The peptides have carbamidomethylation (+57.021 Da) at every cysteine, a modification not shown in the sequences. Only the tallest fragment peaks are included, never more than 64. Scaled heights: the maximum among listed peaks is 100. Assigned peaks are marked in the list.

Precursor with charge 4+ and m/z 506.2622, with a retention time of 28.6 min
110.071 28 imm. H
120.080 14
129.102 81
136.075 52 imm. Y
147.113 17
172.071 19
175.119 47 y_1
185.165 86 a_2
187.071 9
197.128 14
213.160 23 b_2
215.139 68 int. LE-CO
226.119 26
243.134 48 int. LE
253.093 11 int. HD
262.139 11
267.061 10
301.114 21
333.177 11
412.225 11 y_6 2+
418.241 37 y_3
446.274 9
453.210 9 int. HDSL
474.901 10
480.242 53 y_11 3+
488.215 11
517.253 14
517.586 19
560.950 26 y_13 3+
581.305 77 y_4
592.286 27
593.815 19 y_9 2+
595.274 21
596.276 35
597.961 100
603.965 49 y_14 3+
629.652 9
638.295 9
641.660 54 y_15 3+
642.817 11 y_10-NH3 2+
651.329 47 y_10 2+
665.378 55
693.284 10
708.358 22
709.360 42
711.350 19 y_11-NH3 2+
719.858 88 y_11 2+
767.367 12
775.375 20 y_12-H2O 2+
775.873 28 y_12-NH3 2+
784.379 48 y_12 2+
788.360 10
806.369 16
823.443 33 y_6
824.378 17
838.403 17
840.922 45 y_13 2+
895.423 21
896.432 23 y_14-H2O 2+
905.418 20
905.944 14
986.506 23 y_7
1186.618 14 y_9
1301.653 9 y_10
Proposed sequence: VLELEHDSLYNKYKDR
How sure: confident
Modifications: none
Elemental formula: C90H140N24O29
Calculated mass: 2021.0218 Da
Share of listed intensity explained: 59%
Neutral mass: 2021.020 Da
Residues the ladder does not order: S8-L9, N11-K12, K14-D15

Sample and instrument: Taxon: Prevotella intermedia ATCC 25611 = DSM 20706. The sample: strain: ATCC 25611; medium: brain-heart infusion and tryptic soy broth with hemin, vitamin K and cysteine; time: 24 h growth. For digestion, trypsin was used. Source instrument: Orbitrap Fusion Lumos.